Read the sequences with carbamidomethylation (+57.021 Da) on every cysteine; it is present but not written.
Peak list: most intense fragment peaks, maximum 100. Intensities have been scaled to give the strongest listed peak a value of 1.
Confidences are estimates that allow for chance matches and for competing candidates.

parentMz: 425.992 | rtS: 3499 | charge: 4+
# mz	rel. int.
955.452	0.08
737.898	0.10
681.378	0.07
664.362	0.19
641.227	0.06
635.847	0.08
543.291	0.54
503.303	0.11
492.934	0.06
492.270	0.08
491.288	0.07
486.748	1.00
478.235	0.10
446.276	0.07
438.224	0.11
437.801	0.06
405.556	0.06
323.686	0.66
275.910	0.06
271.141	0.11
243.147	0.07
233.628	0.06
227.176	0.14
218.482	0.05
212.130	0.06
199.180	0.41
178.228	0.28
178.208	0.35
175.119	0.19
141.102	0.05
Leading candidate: IIFK[+114.0429]LPNDSRVER
Reliability: 99%
Molecular formula: C75H125N23O22
Theoretical neutral mass: 1699.9370 Da
Intensity explained: 70%
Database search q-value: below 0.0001
Taxon: Homo sapiens
Order taken from the database: N7-D8, S9-E12
Explained peaks: 175.119 -> y1; 323.686 -> y5(2+); 438.224 -> y7(2+); 486.748 -> y8(2+); 543.291 -> y9(2+); 664.362 -> y10(2+); 737.898 -> y11(2+); 492.270 -> y11(3+); 227.176 -> b2; 955.452 -> y8-NH3; 478.235 -> y8-NH3(2+); 199.180 -> a2; 503.303 -> int. IFK[+114.0429]

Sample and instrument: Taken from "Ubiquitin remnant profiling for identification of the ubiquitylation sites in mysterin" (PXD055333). The sample material stems from Homo sapiens. Experimental condition: strain: HEK293T; material: cells; genotype: mysterin RING finger and RZ finger mutant (H4014N/H4509A) overexpression; extract: K-ε-GG ubiquitin remnant peptide enrichment. The peptides result from digestion with trypsin. Tandem mass spectra were obtained on Orbitrap Fusion Lumos by means of HCD fragmentation.